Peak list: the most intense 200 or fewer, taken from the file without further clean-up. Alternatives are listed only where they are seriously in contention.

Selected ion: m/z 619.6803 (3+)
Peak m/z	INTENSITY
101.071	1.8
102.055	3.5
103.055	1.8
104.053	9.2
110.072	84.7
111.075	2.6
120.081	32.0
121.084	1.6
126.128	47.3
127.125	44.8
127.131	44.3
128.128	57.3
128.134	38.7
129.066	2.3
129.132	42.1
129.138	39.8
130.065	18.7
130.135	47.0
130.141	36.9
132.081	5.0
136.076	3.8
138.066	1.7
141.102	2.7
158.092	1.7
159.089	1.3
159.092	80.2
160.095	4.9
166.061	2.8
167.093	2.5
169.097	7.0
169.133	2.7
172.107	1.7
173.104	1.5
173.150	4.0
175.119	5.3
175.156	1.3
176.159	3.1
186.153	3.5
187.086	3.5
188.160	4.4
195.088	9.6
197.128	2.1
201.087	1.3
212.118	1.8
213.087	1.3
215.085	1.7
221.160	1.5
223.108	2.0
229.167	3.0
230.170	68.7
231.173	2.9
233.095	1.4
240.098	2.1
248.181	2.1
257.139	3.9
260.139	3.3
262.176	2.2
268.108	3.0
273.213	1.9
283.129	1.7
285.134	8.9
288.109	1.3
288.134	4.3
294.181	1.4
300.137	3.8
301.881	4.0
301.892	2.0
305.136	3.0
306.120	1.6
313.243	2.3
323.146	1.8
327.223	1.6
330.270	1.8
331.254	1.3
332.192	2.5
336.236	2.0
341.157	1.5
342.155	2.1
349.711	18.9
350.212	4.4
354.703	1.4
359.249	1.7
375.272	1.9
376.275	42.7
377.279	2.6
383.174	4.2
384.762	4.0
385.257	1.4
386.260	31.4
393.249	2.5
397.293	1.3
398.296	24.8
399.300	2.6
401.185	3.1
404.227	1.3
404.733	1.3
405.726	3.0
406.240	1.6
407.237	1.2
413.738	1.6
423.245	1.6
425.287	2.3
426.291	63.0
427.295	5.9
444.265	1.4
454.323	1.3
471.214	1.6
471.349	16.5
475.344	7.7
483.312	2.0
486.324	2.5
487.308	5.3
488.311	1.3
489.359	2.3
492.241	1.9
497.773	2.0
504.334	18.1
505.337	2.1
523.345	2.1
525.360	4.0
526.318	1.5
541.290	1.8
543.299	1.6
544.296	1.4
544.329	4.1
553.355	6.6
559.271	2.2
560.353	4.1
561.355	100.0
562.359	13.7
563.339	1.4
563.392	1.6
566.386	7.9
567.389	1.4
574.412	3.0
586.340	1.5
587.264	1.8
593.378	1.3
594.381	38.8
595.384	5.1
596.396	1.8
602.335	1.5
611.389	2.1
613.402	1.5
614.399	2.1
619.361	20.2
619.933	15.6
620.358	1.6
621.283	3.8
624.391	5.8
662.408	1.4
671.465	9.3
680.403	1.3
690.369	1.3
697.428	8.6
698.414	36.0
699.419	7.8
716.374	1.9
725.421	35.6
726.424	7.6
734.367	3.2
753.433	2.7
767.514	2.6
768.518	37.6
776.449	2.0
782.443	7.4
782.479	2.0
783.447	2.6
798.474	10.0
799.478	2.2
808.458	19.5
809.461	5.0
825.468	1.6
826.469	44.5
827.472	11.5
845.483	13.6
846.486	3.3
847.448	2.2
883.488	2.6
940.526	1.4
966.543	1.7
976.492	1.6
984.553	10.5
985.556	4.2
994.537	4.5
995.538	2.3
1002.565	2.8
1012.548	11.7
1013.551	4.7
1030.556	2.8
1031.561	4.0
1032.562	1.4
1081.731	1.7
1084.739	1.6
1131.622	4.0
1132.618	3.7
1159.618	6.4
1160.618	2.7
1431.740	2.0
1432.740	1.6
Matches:
  [+229.1629]-PVPAMTWFHGQK[+229.1629] (99%)
Modifications: a TMT 6/10/11-plex tag on the N-terminus and a TMT 6/10/11-plex tag on K12
Molecular formula: C82[13C]8H135N19[15N]2O19S
Calculated mass: 1856.0173 Da
Intensity explained: 78%
Bonds covered: 11 of 11
Species: Mus musculus
Order not shown by the fragments: none
Assigned peaks: imm(Q) = 101.071, imm(M) = 104.053, imm(H) = 110.072, imm(H) M+1 = 111.075, imm(F) = 120.081, imm(F) M+1 = 121.084, reporter = 126.128, reporter = 127.125, reporter = 127.131, reporter = 128.128, reporter = 128.134, reporter = 129.132, reporter = 129.138, reporter = 130.135, reporter = 130.141, internal PA-CO = 141.102, imm(W) = 159.092, imm(W) M+1 = 160.095, internal HG-CO = 167.093, internal PA = 169.097, internal VP-CO = 169.133, internal HG = 195.088, internal VP = 197.128, internal MT-H2O = 215.085, tag ion = 230.170, tag ion M+1 = 231.173, internal MT = 233.095, internal FH-CO = 257.139, internal TW-CO = 260.139, internal FH = 285.134, internal TW = 288.134, internal PAM = 300.137, internal HGQ = 323.146, b1 = 327.223, internal FHG = 342.155, y4²⁺ = 349.711, y4²⁺ M+1 = 350.212, y1-NH3 = 359.249, y1 = 376.275, y1 M+1 = 377.279, a2 = 398.296, a2 M+1 = 399.300, internal PAMT = 401.185, y5²⁺ = 423.245, b2 = 426.291, b2 M+1 = 427.295, internal WFH = 471.214, y2-H2O = 486.324, y2-NH3 = 487.308, y2-NH3 M+1 = 488.311, y2 = 504.334, y2 M+1 = 505.337, b3 = 523.345, y3-NH3 = 544.329, y3 = 561.355, y3 M+1 = 562.359, a4 = 566.386, a4 M+1 = 567.389, internal PAMTW = 587.264, b4 = 594.381, b4 M+1 = 595.384, y4-H2O = 680.403, a5 = 697.428, y4 = 698.414, y4 M+1 = 699.419, y10²⁺ = 716.374, b5 = 725.421, b5 M+1 = 726.424, a6 = 798.474, a6 M+1 = 799.478, b6-H2O = 808.458, b6-H2O M+1 = 809.461, b6 = 826.469, b6 M+1 = 827.472, y5 = 845.483, y5 M+1 = 846.486, a7 = 984.553, a7 M+1 = 985.556, b7-H2O = 994.537, b7-H2O M+1 = 995.538, b7 = 1012.548, b7 M+1 = 1013.551, y6 = 1031.561, y6 M+1 = 1032.562, a8 = 1131.622, a8 M+1 = 1132.618, b8 = 1159.618, b8 M+1 = 1160.618, y10 = 1431.740, y10 M+1 = 1432.740

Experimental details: Sample: Mus musculus. Hearts lysed with or without subcellular fractionation, reduced (TCEP), alkylated (CAM), methanol/chloroform precipitated, trypsin digested, TMT 10-plex labelled (adult) or label-free (e9.5), StageTip or high-pH reversed-phase fractionated into 10 fractions, LC-MS/MS on Q Exactive HF. Sample details: material: heart; mixed conditions: sexes and strains or genotypes in one TMT set; fraction: 3. The digestion used trypsin. MS/MS on Q Exactive HF, fragmentation by HCD.